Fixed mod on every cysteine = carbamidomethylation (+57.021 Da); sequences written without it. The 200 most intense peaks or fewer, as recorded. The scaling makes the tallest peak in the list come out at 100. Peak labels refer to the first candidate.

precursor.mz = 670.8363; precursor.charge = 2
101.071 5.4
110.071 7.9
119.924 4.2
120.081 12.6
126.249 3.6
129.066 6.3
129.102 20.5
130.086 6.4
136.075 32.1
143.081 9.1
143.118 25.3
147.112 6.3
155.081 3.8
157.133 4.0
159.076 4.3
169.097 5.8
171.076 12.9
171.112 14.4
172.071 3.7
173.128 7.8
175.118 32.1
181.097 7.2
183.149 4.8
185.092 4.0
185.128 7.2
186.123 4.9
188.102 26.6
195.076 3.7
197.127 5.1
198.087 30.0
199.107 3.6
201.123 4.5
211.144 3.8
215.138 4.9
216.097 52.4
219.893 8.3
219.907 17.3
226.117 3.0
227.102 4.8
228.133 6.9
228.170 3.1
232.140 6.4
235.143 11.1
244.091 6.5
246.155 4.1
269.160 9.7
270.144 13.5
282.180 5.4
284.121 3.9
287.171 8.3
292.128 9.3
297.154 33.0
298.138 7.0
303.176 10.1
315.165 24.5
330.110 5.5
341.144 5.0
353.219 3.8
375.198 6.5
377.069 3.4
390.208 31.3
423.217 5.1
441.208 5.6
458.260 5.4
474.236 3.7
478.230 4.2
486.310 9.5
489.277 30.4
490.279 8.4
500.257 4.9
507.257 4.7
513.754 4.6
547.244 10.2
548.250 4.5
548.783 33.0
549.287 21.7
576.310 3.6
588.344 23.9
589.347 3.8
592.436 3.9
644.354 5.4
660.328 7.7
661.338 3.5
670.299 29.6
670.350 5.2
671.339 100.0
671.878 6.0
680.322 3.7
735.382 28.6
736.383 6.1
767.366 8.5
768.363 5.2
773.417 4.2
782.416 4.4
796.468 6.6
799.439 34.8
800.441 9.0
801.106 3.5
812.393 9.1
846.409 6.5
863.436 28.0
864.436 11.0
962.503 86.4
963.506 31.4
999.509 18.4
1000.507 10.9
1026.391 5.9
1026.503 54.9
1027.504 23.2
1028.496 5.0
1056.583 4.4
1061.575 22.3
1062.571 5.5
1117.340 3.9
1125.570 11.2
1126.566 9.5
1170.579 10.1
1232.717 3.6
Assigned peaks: [(175.118, "y_1 +R"), (246.155, "y_2 +A"), (303.176, "y_3 +G"), (390.208, "y_4 +S"), (489.277, "y_5 +V"), (588.344, "y_6 +V"), (735.382, "y_7 +M[Oxidation]"), (863.436, "y_8 +Q"), (1026.503, "y_9 +Y"), (513.754, "y_9++"), (1125.570, "y_10 +V"), (216.097, "b_2 +NT"), (315.165, "b_3 +V"), (478.230, "b_4 +Y"), (799.439, "y_8-CH4SO"), (846.409, "y_8-NH3"), (423.217, "y_8-H2O++"), (962.503, "y_9-CH4SO"), (1061.575, "y_10-CH4SO"), (198.087, "b_2-H2O"), (297.154, "b_3-H2O"), (298.138, "b_3-NH3"), (188.102, "a_2"), (287.171, "a_3"), (129.066, "internal GA"), (173.128, "internal TV-CO"), (201.123, "internal TV"), (292.128, "internal YQ"), (474.236, "internal QM[Oxidation]VV"), (101.071, "imm(Q)"), (136.075, "imm(Y)"), (490.279, "y_5 isotope"), (589.347, "y_6 isotope"), (736.383, "y_7 isotope"), (800.441, "y_8-CH4SO isotope"), (864.436, "y_8 isotope"), (963.506, "y_9-CH4SO isotope"), (1027.504, "y_9 isotope"), (1062.571, "y_10-CH4SO isotope"), (1126.566, "y_10 isotope")]
Leading candidate: NTVYQM[Oxidation]VVSGAR, 99%
Modifications: oxidation on M6
Theoretical neutral mass: 1339.6554 Da
Precursor mass error: +1.9 ppm
Explained intensity: 53%
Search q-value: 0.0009
Stretches of unproven order: N1-T2

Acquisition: Ancient human dental calculus specimens were analysed to compare how the demineralisation acid (EDTA or HCl) and the protein extraction method (ultrafiltration, acetone precipitation or SP3 magnetic beads) affect recovered proteome complexity and sequence coverage. Soluble and insoluble (GuHCl) protein fractions were processed separately or pooled, with extraction blanks run alongside. The sample: organism: Homo sapiens; material: ancient dental calculus; protein fraction: insoluble (GuHCl). Proteins were digested with trypsin.